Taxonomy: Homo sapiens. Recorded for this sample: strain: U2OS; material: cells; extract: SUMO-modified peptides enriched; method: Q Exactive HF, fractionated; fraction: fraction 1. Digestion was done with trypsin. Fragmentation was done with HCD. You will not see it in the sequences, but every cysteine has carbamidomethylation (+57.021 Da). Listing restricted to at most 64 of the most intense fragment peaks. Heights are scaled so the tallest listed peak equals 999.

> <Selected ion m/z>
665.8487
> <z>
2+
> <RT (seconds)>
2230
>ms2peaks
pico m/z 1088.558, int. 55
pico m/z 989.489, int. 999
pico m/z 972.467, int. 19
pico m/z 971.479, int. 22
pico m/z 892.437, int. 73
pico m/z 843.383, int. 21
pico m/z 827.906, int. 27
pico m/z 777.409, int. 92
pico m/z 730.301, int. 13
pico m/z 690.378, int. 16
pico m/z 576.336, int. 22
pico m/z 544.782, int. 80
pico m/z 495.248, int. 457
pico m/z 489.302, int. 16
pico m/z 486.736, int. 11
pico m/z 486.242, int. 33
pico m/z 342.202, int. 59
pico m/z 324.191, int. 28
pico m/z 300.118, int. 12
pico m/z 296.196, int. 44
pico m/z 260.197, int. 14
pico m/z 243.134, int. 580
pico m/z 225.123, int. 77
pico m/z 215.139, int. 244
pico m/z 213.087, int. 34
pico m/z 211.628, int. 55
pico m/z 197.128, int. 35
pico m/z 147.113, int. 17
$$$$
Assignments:
147.11 y1
260.20 y2
489.30 y4
576.34 y5
690.38 y6
777.41 y7
892.44 y8
989.49 y9
495.25 y9²⁺
1088.56 y10
544.78 y10²⁺
243.13 b2
342.20 b3
971.48 y9-H2O
972.47 y9-NH3
486.24 y9-H2O²⁺
486.74 y9-NH3²⁺
225.12 b2-H2O
324.19 b3-H2O
215.14 a2
197.13 int(VP)
213.09 int(PD)
300.12 int(PDS)
Call: ELVPDSNSTQLK
Conf.: confident, 99%
Theoretical neutral mass: 1329.6776 Da
Mass error: +3.9 ppm
Backbone bonds with an ion: 9 of 11
Protein match: Zinc finger protein 521 (ZNF521, Q96K83)
Neutral mass: 1329.683 Da